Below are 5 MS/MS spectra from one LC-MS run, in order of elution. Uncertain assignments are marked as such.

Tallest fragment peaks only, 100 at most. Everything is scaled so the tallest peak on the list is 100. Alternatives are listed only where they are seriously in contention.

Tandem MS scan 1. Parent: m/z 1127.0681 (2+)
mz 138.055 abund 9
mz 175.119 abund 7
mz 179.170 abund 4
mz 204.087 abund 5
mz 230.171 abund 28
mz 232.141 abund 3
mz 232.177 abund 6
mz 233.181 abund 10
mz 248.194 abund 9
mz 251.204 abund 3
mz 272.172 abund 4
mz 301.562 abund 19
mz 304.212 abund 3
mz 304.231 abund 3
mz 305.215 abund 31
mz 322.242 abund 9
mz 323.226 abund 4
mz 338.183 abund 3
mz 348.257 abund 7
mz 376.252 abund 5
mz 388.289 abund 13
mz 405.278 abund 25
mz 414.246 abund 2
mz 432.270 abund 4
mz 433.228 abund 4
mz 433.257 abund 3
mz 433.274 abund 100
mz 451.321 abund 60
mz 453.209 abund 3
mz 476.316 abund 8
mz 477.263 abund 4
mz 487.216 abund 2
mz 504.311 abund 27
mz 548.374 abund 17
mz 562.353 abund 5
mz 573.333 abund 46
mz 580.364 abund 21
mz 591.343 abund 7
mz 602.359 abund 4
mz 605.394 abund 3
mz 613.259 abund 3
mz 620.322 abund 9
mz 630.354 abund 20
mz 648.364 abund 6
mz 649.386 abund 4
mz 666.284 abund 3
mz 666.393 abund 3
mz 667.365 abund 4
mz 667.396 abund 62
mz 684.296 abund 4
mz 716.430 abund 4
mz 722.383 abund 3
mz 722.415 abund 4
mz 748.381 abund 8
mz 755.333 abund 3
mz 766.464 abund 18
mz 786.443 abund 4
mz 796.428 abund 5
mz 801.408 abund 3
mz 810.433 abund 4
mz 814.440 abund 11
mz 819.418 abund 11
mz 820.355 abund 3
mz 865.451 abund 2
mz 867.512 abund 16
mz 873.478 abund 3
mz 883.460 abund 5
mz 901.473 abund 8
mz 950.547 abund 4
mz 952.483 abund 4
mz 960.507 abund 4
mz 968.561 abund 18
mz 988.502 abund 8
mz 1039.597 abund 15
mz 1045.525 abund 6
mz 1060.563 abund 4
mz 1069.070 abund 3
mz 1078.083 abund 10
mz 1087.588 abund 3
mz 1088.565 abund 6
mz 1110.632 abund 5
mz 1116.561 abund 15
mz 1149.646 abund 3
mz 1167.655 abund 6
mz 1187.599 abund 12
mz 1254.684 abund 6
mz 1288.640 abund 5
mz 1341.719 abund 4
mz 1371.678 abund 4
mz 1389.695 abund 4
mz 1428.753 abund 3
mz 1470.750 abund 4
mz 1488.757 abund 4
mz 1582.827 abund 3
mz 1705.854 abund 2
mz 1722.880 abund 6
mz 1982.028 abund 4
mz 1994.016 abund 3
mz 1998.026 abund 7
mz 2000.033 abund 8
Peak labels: 451.321 y1 | 580.364 y2 | 667.396 y3 | 766.464 y4 | 867.512 y5 | 968.561 y6 | 1039.597 y7 | 1110.632 y8 | 1167.655 y9 | 1254.684 y10 | 1341.719 y11 | 1428.753 y12 | 1582.827 y14 | 433.274 b1 | 504.311 b2 | 562.353 y2-H2O | 649.386 y3-H2O | 950.547 y6-H2O | 1149.646 y9-H2O | 1722.880 y16-H3PO4 | 573.333 b3-H3PO4 | 630.354 b4-H3PO4 | 814.440 b6-H3PO4 | 901.473 b7-H3PO4 | 988.502 b8-H3PO4 | 1045.525 b9-H3PO4 | 1116.561 b10-H3PO4 | 1187.599 b11-H3PO4 | 1288.640 b12-H3PO4 | 1389.695 b13-H3PO4 | 1488.757 b14-H3PO4 | 405.278 a1 | 476.316 a2 | 1078.083 p-H3PO4^2 | 487.216 internal-PSSSGA | 305.215 whole tag
Top hit: [TMTpro]-QAS[Phospho]GPSSSGAATTVSEK[TMTpro]
Confidence: low, 55%
Also possible: [TMTpro]-QASGPS[Phospho]SSGAATTVSEK[TMTpro] (low, 45%)
Positional isomers that this scan does not fully resolve.

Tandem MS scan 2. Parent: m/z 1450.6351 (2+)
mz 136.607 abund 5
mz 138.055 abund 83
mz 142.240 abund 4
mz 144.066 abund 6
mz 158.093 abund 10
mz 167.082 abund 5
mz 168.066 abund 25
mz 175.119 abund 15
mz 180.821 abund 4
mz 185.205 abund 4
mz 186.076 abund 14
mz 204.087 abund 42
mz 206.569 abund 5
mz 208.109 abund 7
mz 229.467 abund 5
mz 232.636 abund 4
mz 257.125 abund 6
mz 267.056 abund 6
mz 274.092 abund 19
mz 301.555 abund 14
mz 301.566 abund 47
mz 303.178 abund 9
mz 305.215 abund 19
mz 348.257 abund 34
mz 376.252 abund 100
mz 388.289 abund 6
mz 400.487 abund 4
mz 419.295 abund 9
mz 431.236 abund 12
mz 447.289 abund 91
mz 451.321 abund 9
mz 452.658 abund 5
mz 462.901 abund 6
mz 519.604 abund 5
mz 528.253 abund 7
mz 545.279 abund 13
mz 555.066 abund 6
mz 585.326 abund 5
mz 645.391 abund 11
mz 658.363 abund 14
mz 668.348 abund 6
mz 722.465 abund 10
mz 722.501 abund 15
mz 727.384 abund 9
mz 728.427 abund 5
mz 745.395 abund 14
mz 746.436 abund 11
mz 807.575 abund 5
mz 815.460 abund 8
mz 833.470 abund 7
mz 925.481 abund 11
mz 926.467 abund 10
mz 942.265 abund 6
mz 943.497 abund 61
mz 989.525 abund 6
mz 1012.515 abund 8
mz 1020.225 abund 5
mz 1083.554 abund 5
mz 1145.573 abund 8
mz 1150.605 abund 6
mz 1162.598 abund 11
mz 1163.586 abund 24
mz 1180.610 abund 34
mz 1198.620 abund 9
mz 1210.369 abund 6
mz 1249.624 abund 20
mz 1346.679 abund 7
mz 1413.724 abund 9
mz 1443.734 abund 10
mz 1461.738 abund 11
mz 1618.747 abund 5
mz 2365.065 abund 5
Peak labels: 175.119 y1 | 303.178 y3 | 431.236 y4 | 545.279 y5 | 658.363 y6 | 745.395 y7 | 943.497 y9 | 376.252 b1 | 447.289 b2 | 645.391 b4 | 746.436 b5 | 833.470 b6 | 158.093 y1-NH3 | 528.253 y5-NH3 | 727.384 y7-H2O | 925.481 y9-H2O | 926.467 y9-NH3 | 1012.515 y10-H3PO4 | 1083.554 y11-H3PO4 | 1180.610 y12-H3PO4 | 1461.738 y15-H3PO4 | 728.427 b5-H2O | 815.460 b6-H2O | 989.525 b8-H3PO4 | 348.257 a1 | 419.295 a2 | 257.125 internal-QGA | 305.215 whole tag
Top hit: [TMTpro]-AAPTTSS[Phospho]SS[Phospho]SPPSPAS[Phospho]PTSLNQGAR
Confidence: low, 55%
Also possible: [TMTpro]-AAPTTSSS[Phospho]S[Phospho]SPPSPAS[Phospho]PTSLNQGAR (very low, 35%); [TMTpro]-AAPTTSS[Phospho]S[Phospho]SSPPSPAS[Phospho]PTSLNQGAR (very low, 5%)
Positional isomers that this scan does not fully resolve.

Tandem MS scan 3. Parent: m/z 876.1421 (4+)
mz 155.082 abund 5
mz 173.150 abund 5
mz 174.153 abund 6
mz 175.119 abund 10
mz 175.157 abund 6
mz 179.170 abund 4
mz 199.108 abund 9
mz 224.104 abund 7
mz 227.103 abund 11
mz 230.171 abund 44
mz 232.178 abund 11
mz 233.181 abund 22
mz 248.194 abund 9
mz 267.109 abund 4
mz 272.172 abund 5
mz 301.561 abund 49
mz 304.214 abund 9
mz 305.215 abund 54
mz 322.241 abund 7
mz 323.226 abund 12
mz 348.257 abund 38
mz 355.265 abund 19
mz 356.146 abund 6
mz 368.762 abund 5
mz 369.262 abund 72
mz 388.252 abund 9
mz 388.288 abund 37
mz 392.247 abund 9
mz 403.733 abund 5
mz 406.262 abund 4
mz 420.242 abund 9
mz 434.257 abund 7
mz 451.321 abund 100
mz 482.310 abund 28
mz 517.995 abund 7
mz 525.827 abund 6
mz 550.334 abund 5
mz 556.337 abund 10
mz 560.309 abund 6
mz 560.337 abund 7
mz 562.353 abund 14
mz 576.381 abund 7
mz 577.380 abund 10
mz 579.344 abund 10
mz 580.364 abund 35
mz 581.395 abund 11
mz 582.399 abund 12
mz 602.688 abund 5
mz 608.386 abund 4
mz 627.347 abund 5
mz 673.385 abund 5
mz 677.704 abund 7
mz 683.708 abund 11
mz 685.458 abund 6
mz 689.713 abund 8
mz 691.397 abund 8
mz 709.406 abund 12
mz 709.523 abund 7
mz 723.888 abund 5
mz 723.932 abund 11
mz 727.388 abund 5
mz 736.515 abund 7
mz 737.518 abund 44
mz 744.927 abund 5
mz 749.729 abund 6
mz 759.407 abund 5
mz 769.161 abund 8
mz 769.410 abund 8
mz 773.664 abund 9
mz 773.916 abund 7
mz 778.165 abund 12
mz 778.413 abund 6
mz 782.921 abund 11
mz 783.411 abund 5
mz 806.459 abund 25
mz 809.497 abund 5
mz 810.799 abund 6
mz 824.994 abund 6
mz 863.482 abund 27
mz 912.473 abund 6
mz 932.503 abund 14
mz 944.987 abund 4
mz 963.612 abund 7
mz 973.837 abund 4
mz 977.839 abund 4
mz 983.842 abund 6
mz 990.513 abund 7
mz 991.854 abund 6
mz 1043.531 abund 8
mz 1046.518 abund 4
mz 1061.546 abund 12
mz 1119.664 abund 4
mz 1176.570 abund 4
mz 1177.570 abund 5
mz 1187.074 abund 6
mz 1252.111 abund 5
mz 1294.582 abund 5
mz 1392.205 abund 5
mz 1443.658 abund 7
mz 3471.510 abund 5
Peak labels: 451.321 y1 | 580.364 y2 | 709.406 y3 | 806.459 y4 | 403.733 y4^2 | 863.482 y5 | 737.518 b1 | 369.262 b1^2 | 963.612 b3 | 482.310 b3^2 | 525.827 b4^2 | 562.353 y2-H2O | 691.397 y3-H2O | 932.503 y6-H3PO4 | 1061.546 y7-H3PO4 | 1176.570 y8-H3PO4 | 1119.664 b5-H3PO4 | 560.337 b5-H3PO4^2 | 709.523 a1 | 356.146 internal-PEE | 305.215 whole tag | 1177.570 y8-H3PO4 M+1
Top hit: [TMTpro]-K[TMTpro]PESS[Phospho]K[TMTpro]DS[Phospho]S[Phospho]EDES[Phospho]GPEEK[TMTpro]
Confidence: high, 95%
Also possible: -
Modified residues: a TMTpro tag on the N-terminus, a TMTpro tag on K1, phosphorylation on S5, a TMTpro tag on K6, phosphorylation on S8, phosphorylation on S9, phosphorylation on S13 and a TMTpro tag on K18; Explained intensity: 41%; Protein: ADP-ribose glycohydrolase MACROD2 (Macrod2, Q3UYG8); Residues: 276-293

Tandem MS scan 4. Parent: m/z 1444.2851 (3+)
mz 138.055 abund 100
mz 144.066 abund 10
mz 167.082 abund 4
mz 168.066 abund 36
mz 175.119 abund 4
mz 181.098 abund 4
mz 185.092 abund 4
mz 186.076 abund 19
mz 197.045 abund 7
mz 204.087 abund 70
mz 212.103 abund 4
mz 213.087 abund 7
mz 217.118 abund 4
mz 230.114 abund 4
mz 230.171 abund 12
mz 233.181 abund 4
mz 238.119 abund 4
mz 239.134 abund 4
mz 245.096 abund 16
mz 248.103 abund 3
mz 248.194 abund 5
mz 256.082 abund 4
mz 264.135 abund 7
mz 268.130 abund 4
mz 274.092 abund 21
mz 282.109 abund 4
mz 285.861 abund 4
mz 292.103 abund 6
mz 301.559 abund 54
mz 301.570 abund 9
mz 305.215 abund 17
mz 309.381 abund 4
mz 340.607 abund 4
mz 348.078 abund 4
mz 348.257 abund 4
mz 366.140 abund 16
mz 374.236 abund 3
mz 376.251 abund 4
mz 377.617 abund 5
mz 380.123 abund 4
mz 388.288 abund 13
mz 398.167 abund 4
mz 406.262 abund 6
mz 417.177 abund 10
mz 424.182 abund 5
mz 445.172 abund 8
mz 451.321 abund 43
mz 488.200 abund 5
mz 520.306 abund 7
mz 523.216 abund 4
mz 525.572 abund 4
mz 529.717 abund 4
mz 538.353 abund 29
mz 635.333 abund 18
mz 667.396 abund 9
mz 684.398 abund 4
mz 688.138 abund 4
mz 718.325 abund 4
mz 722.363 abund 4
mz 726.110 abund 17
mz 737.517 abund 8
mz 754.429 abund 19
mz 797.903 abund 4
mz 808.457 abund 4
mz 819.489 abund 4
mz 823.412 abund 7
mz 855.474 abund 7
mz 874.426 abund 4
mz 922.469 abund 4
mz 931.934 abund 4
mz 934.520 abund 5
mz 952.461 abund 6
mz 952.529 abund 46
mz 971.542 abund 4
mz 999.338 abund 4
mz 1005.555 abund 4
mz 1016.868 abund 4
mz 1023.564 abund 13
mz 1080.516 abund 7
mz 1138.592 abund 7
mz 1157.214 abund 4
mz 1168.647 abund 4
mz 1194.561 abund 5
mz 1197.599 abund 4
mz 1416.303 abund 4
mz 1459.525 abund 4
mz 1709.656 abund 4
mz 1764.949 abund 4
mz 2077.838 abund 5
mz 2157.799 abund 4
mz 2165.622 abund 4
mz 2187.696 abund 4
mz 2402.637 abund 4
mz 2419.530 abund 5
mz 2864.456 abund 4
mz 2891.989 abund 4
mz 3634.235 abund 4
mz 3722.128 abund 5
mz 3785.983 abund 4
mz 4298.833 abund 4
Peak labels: 451.321 y1 | 538.353 y2 | 667.396 y3 | 754.429 y4 | 855.474 y5 | 952.529 y6 | 1023.564 y7 | 1138.592 y8 | 406.262 b1 | 520.306 b2 | 635.333 b3 | 722.363 b4 | 823.412 b5 | 952.461 b6 | 1080.516 b7 | 1194.561 b8 | 934.520 y6-H2O | 1005.555 y7-H2O | 380.123 internal-PTT[Phospho] | 488.200 internal-PSSTD | 305.215 whole tag
Top hit: [TMTpro]-TNDSTEQNVSDGT[Phospho]PM[Oxidation]PDSYPTT[Phospho]PSSTDAPTSESK[TMTpro] picked at isotope +2
Confidence: very low, 15%
Also possible: [TMTpro]-TNDSTEQNVS[Phospho]DGTPM[Oxidation]PDSYPTT[Phospho]PSSTDAPTSESK[TMTpro] picked at isotope +2 (very low, 10%); [TMTpro]-TNDSTEQNVS[Phospho]DGT[Phospho]PM[Oxidation]PDSYPTTPSSTDAPTSESK[TMTpro] picked at isotope +2 (very low, 5%)
Positional isomers that this scan does not fully resolve.

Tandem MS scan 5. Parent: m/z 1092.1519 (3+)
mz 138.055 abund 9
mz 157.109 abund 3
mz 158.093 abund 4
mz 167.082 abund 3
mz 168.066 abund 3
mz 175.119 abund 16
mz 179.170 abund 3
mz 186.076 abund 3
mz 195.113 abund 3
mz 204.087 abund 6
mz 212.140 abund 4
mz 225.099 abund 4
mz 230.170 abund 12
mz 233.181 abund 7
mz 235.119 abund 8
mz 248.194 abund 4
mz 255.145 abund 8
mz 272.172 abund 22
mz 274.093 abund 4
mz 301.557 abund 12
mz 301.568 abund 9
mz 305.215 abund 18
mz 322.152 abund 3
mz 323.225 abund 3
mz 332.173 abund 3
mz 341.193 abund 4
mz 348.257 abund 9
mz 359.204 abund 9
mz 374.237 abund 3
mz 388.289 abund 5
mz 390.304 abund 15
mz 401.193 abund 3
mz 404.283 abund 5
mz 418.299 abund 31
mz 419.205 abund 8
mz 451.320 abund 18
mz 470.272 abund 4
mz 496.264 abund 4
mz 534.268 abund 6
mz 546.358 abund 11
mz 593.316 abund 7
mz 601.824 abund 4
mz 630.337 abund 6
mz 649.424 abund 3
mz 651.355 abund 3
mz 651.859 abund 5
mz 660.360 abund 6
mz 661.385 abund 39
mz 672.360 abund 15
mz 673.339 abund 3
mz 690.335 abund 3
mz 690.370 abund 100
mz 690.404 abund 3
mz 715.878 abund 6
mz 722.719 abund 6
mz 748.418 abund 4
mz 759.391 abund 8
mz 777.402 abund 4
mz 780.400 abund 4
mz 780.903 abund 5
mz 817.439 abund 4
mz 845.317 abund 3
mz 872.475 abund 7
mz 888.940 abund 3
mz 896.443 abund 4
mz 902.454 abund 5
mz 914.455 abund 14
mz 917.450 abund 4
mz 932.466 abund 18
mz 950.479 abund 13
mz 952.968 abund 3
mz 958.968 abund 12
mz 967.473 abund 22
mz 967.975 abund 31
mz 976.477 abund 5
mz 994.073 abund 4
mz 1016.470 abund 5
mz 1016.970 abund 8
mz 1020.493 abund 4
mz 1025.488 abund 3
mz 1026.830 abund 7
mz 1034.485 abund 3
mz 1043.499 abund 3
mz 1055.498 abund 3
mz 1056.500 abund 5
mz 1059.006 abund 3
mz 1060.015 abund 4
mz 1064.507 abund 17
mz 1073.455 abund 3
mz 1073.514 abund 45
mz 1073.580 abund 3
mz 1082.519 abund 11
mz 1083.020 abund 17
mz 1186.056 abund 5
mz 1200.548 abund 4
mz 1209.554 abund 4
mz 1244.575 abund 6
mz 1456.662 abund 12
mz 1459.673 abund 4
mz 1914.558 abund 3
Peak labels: 175.119 y1 | 272.172 y2 | 359.204 y3 | 496.264 y4 | 593.316 y5 | 690.370 y6 | 1016.470 y18^2 | 418.299 b1 | 546.358 b2 | 661.385 b3 | 748.418 b4 | 157.109 y1-H2O | 158.093 y1-NH3 | 255.145 y2-NH3 | 341.193 y3-H2O | 672.360 y6-H2O | 673.339 y6-NH3 | 759.391 y7-H3PO4 | 872.475 y8-H3PO4 | 601.824 y11-H3PO4^2 | 651.355 y12-H3PO4^2 | 715.878 y13-H3PO4^2 | 780.400 y14-H3PO4^2 | 967.473 y18-H3PO4^2 | 1073.514 y20-H3PO4^2 | 817.439 b5-H3PO4 | 932.466 b6-H3PO4 | 390.304 a1 | 195.113 internal-PP | 225.099 internal-HS | 235.119 internal-PH | 322.152 internal-PHS | 332.173 internal-PPH | 419.205 internal-PPHS | 305.215 whole tag | 651.859 y12-H3PO4^2 M+1 | 780.903 y14-H3PO4^2 M+1 | 967.975 y18-H3PO4^2 M+1 | 1016.970 y18^2 M+1
Top hit: [TMTpro]-LQDSS[Phospho]DPDTGSEEEVSSRLS[Phospho]PPHSPR picked at isotope +1
Confidence: high, 90%
Also possible: -
Modified residues: a TMTpro tag on the N-terminus, phosphorylation on S5 and phosphorylation on S20; Explained intensity: 59%; Protein: Rho guanine nucleotide exchange factor 2 (Arhgef2, Q60875); Residues: 936-961

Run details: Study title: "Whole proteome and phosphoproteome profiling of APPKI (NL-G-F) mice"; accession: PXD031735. Sample origin: Mus musculus. Brain proteome and phosphoproteome of APP knock-in (NL-G-F) mice were profiled with TMT labelling and compared with wild type controls to understand molecular changes in amyloid pathology. Sample details: material: brain. Enzyme: trypsin. Recorded with HCD fragmentation (instrument: Q Exactive HF).